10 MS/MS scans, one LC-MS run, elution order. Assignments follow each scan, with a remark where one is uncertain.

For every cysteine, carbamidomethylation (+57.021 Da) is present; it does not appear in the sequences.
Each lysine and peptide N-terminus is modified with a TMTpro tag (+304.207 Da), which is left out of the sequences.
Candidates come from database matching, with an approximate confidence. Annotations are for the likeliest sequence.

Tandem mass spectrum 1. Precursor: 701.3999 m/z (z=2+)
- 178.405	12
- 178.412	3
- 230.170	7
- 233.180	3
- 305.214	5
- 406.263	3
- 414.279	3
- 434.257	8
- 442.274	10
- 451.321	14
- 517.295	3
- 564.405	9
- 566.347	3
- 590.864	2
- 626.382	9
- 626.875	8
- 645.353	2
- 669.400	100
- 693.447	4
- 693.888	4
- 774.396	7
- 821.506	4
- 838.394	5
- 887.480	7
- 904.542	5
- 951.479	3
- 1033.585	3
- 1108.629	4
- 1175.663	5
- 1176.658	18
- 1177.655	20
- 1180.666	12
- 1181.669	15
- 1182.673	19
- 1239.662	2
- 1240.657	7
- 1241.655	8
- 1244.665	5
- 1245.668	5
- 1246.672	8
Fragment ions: 451.321 -> y1 +K | 564.405 -> y2 +L | 693.447 -> y3 +E | 838.394 -> b5 | 951.479 -> b6 +L | 645.353 -> b4-CH4SO | 774.396 -> b5-CH4SO | 887.480 -> b6-CH4SO | 669.400 -> prec-CH4SO^2 | 305.214 -> cleaved tag
Interpretation: AGEM[+15.9949]ELK [45%]; alternatively M[+15.9949]AEGELK [5%]

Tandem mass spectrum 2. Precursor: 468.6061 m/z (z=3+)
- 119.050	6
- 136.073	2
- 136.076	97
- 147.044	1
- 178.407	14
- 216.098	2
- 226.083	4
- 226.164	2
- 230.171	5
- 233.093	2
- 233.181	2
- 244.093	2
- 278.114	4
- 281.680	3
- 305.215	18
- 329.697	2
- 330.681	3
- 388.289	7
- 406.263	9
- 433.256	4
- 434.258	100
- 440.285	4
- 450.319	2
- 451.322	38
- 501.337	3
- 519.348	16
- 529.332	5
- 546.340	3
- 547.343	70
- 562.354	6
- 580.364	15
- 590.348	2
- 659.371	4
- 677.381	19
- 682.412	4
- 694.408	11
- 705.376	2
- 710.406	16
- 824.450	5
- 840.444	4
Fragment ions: 451.322 -> y1 +K | 226.164 -> y1^2 | 580.364 -> y2 +E | 562.354 -> b3 +GSL | 677.381 -> b4 +D | 824.450 -> b5 +F | 281.680 -> y2-H2O^2 | 710.406 -> y3-NH3 | 659.371 -> b4-H2O | 305.215 -> cleaved tag
Interpretation: GSLDFEK [55%]

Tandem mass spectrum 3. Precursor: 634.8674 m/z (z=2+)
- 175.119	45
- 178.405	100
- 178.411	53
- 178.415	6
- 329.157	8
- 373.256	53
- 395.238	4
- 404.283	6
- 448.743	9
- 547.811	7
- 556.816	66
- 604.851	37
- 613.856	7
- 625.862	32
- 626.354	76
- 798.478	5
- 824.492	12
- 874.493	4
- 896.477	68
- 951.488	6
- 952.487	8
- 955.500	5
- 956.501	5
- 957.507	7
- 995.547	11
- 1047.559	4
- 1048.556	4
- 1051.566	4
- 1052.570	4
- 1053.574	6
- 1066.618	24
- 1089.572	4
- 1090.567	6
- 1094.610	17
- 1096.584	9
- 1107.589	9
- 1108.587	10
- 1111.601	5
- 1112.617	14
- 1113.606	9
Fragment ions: no ion series assigned
Interpretation: not identified

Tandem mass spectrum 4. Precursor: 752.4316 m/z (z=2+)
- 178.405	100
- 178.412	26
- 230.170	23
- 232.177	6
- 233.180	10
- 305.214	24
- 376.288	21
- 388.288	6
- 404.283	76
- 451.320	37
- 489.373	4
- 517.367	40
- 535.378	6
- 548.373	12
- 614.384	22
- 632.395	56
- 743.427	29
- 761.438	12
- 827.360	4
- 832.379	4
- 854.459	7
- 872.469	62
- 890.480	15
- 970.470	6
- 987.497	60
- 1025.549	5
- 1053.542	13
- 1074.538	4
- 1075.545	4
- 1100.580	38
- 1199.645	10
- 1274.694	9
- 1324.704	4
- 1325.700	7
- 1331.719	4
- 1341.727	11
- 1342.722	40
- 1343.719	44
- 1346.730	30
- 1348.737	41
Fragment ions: no ion series assigned
Interpretation: no peptide assigned

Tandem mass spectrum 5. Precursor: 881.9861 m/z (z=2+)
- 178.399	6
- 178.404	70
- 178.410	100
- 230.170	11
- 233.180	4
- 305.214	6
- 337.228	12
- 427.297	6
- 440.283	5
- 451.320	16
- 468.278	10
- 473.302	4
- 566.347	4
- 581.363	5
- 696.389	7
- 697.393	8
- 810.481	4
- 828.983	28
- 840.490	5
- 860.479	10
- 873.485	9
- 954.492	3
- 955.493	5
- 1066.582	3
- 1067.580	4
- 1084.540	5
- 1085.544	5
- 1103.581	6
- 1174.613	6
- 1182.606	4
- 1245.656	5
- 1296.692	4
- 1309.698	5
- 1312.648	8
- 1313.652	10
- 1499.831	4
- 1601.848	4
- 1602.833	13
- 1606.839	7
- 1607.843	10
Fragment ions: no ion series assigned
Interpretation: no peptide assigned

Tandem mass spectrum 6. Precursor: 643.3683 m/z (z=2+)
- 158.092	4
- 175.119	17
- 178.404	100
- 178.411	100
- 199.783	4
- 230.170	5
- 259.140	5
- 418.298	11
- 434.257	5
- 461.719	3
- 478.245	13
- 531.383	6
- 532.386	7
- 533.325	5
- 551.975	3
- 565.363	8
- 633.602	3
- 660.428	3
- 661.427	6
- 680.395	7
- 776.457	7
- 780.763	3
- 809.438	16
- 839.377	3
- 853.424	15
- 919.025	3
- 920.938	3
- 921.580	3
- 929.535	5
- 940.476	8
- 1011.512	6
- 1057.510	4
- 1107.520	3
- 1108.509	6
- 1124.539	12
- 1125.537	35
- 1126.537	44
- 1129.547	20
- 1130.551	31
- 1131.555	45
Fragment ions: no ion series assigned
Interpretation: none found
Part of the spectrum fits: EVFEMATR (2+), giving 175.119 -> y1 | 478.245 -> y4 | 533.325 -> b2 | 680.395 -> b3 | 809.438 -> b4 | 853.424 -> y7 | 940.476 -> b5 | 1011.512 -> b6

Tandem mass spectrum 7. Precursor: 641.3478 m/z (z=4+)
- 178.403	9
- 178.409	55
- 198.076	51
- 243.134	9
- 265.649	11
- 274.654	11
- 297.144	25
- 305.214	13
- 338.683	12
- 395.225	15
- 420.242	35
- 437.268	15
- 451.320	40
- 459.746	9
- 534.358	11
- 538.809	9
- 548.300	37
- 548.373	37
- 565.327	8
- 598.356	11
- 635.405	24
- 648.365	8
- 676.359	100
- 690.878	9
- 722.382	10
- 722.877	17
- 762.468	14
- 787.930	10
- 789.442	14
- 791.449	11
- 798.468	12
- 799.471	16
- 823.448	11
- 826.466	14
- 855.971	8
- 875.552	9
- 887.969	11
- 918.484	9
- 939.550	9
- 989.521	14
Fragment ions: no ion series assigned
Interpretation: unidentified

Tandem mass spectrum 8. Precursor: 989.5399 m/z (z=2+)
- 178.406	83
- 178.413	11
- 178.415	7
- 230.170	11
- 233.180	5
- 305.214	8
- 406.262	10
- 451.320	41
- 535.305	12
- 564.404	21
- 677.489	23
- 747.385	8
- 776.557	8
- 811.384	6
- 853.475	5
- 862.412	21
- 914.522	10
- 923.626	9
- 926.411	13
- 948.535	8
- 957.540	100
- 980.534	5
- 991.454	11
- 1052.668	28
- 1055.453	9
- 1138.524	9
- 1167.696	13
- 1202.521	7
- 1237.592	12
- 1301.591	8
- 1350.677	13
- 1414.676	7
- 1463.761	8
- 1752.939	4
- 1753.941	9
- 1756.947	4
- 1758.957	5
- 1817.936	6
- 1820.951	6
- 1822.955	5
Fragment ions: no ion series assigned
Interpretation: unassigned

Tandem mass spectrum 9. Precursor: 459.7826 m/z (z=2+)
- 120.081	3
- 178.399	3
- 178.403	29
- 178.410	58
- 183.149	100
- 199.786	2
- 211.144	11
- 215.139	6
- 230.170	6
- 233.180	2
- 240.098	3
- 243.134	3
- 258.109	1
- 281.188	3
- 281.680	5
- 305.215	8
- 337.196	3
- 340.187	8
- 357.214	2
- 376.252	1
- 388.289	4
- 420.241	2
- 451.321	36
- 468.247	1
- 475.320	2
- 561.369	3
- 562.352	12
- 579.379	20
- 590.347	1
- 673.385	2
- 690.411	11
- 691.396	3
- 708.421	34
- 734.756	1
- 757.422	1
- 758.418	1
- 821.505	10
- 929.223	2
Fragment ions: no ion series assigned
Interpretation: none found

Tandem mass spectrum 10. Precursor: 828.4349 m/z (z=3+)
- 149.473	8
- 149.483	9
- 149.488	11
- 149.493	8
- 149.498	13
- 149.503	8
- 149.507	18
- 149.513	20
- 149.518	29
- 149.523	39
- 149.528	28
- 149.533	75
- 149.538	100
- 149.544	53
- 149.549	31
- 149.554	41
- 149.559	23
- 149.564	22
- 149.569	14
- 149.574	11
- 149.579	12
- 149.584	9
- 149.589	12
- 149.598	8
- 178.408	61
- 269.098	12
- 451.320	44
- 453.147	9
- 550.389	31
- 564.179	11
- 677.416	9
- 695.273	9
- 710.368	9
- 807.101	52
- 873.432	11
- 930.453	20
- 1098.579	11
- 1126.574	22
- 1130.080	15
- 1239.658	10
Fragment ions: no ion series assigned
Interpretation: none found

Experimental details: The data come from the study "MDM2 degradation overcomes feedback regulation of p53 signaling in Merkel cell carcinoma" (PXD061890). This sample is of Homo sapiens origin. The protein sample was treated with trypsin for digestion. Setup: Orbitrap Fusion Lumos, HCD.